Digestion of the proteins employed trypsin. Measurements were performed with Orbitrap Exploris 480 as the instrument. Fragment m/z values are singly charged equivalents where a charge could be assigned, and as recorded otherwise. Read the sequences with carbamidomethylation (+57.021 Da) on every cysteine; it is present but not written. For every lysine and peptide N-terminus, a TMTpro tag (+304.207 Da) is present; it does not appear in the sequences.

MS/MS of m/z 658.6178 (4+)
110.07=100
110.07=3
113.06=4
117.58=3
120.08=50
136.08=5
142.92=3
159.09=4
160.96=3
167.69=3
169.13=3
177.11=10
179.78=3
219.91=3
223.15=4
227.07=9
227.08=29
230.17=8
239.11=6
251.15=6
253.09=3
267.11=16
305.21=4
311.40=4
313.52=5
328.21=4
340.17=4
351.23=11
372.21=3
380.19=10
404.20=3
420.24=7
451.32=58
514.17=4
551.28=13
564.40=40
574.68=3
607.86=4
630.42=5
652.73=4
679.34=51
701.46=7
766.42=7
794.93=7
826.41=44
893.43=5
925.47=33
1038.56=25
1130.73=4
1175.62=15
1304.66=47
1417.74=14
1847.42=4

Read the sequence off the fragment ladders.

Neutral precursor mass: 2630.442 Da, from m/z 658.6178 at charge 4+.

Beginning at water plus a proton (19.018), read the y ions from the C-terminus:
y1 451.32: +432.30 = K(+304.21)
y2 564.40: +113.08 = L/I
y3 701.46: +137.06 = H
End of the y ladder to MH+: 1929.99 = an unread stretch

b ions: N-terminus first, starting mass one proton (1.007):
b1 420.24: +419.23 = D with the terminal +304.21
b2 551.28: +131.04 = M
b3 679.34: +128.06 = Q
b4 826.41: +147.07 = F
b5 925.47: +99.06 = V
b6 1038.56: +113.09 = L/I
b7 1175.62: +137.06 = H
b8 1304.66: +129.04 = E
b9 1417.74: +113.08 = L/I

Between the cleavages of b 1417.74 and y 701.46, by the precursor mass: 513.26 = an unread stretch

Sequence with mass gaps: DMQFVLHEL<513.26>HLK. L is written for L/I.

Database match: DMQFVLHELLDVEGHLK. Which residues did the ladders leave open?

513.26 Da is LDVEG, whose residues add up to 513.243.
Peptide mass: 2630.439 Da (calculated).

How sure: 0.99
Matched peaks: 110.07 -> imm. H; 120.08 -> imm. F; 223.15 -> internal LH-CO; 239.11 -> internal HE-CO; 251.15 -> internal LH; 267.11 -> internal HE; 305.21 -> intact tag; 351.23 -> y3^2; 380.19 -> internal LHE; 420.24 -> b1; 451.32 -> y1; 551.28 -> b2; 564.40 -> y2; 607.86 -> y8^2; 679.34 -> b3; 701.46 -> y3; 826.41 -> b4; 925.47 -> b5; 1038.56 -> b6; 1175.62 -> b7; 1304.66 -> b8; 1417.74 -> b9